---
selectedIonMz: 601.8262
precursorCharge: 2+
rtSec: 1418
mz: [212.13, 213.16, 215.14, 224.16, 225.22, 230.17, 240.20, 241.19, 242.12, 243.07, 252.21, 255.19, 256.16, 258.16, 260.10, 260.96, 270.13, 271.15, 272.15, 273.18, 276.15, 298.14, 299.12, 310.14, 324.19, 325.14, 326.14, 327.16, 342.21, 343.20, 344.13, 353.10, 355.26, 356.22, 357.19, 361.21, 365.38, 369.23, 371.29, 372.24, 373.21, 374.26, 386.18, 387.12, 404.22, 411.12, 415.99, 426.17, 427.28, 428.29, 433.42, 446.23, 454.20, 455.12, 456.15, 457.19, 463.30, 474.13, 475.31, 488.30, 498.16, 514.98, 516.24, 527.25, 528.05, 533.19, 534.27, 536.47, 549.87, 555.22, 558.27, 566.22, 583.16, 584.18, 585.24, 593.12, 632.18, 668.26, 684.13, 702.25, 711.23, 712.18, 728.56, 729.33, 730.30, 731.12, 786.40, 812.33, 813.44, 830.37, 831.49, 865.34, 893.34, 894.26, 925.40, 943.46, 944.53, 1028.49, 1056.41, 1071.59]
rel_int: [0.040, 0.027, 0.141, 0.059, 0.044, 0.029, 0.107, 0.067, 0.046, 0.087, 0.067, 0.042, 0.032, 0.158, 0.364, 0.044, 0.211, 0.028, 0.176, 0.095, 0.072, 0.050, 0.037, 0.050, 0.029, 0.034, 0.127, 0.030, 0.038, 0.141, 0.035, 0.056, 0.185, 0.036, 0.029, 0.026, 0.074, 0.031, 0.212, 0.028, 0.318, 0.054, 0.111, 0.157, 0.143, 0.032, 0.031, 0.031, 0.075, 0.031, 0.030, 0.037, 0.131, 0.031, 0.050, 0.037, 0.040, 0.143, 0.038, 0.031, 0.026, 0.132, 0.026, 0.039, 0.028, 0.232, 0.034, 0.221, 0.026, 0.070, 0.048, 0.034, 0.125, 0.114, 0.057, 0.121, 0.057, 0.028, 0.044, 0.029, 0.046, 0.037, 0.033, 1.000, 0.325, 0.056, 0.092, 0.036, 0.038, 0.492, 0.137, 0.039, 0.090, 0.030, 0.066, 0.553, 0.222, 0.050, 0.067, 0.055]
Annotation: 729.33 [y6]; 943.46 [y8]; 830.37 [y7]; 260.10 [b2]; 730.30 [y6 13C]; 373.21 [b3]; 533.19 [y4]; 944.53 [y8 13C]; 536.47 [y9^2]; 355.26 [b3-18]; 258.16 [y2-18]; 387.12 [y3-17]; 404.22 [y3]; 474.13 [b4]; 831.49 [y7 13C]; 593.12 [precursor-18^2]; 386.18 [y3-18]; 243.07 [b2-17]; 276.15 [y2]; 1056.41 [b9]; 1071.59 [y9]; 374.26 [b3 13C]; 456.15 [b4-18]; 475.31 [b4 13C]; 446.23 [a4]; 534.27 [y4 13C]
Proposed peptide: MKLTPVEQEK 0.99
Molecular formula: C52H91N13O17S | Precursor error: +0.2 ppm | Intensity explained: 55% | Backbone bonds with an ion: 8 of 9 | Precursor neutral mass: 1201.638 Da | Order not fixed by the main ion series: P5-V6

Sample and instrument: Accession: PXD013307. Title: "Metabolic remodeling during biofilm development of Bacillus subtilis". Species sampled: Bacillus subtilis subsp. subtilis NCIB 3610 = ATCC 6051 = DSM 10. The sample: strain: NCIB 3610; material: pellicle biofilm cells; time: 28 h. Proteins were cut into peptides with trypsin. Tandem mass spectra were obtained by HCD. Expect fragment mass errors of up to 0.5 m/z.